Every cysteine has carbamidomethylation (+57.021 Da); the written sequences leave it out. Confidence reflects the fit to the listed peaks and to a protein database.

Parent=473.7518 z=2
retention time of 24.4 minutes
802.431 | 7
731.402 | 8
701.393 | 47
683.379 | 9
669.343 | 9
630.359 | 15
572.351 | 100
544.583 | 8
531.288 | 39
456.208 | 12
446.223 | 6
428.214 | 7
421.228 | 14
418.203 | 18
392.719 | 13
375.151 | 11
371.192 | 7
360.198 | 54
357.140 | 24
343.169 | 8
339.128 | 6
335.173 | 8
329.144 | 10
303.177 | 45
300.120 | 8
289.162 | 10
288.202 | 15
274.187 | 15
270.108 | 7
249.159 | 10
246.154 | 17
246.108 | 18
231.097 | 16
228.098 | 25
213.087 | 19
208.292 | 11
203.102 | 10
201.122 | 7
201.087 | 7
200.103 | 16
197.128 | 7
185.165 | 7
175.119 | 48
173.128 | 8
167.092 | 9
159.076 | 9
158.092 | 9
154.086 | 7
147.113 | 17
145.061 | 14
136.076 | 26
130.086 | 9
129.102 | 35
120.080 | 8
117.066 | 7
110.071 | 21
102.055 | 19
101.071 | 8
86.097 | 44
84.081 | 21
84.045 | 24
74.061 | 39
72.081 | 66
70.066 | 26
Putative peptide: SGTEVIANR
Match confidence: very strong
Modified residues: none; Theoretical neutral mass: 945.4880 Da; Mass error: +1.1 ppm; Share of listed intensity explained: 57%; Bond coverage: 6 of 8; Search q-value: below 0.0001; Source protein: TRAP transport system solute receptor (RAM_11070, A0A9R0U7H1); Neutral mass: 945.489 Da
Matched peaks: 72.08 is Imm-V, 74.06 is Imm-T, 84.05 is Imm-E-H2O, 86.10 is Imm-L/I, 102.06 is Imm-E, 117.07 is a2, 145.06 is b2, 158.09 is y1-NH3, 159.08 is internal GT, 175.12 is y1, 203.10 is internal TE-CO, 213.09 is internal TE-H2O, 228.10 is b3-H2O, 231.10 is internal TE, 246.11 is b3, 289.16 is y2, 343.17 is y3-NH3, 357.14 is b4-H2O, 360.20 is y3, 375.15 is b4, 392.72 is y7-H2O^2, 421.23 is y8-H2O^2, 456.21 is b5-H2O, 572.35 is y5, 683.38 is y6-H2O, 701.39 is y6

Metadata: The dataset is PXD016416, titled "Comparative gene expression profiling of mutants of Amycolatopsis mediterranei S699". Origin (species): Amycolatopsis mediterranei S699. Sample details: material: cells. Protein digestion was performed with trypsin. Instrument of acquisition: Q Exactive.